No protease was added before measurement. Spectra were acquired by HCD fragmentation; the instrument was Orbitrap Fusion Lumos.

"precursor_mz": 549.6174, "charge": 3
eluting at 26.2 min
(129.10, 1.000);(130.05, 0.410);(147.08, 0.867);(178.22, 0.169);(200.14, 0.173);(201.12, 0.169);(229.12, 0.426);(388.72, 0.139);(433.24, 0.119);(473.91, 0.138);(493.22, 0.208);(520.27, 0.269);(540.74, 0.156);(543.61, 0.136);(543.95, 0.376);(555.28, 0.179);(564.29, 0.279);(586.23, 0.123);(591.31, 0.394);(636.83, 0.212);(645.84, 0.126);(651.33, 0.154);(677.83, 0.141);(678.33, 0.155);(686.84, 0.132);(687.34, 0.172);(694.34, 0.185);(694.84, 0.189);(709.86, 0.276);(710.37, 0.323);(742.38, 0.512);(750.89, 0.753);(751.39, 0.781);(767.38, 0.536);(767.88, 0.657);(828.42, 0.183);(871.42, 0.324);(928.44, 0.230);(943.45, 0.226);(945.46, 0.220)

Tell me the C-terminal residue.
Q (glutamine).

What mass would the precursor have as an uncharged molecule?
1645.830 Da. Working: subtract the proton mass 1.00728 from the m/z, then multiply by 3.

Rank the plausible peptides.
1. LDELRDEGKASSAKQ: confident, 99%

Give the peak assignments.
130.05: y1-NH3
147.08: y1
200.14: int. KA
201.12: a2
229.12: b2
388.72: y8^2
433.24: y4
520.27: y5
543.61: prec-H2O^3
543.95: prec-NH3^3
555.28: b10-H2O^2
564.29: b10^2
591.31: y6
636.83: y12-NH3^2
651.33: b12^2
677.83: b13-H2O^2
678.33: b13-NH3^2
686.84: b13^2
687.34: b13^2 isotope
709.86: y13^2
710.37: y13^2 isotope
742.38: b6
750.89: b14^2
751.39: b14^2 isotope
767.38: y14^2
767.88: y14^2 isotope
871.42: b7
928.44: b8

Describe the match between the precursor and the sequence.
The expected m/z is 549.6163, making the error +2.0 ppm.

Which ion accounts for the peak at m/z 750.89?
The m/z 750.89 peak is b14^2, meaning the first 14 residues (LDELRDEGKASSAK), charge 2+.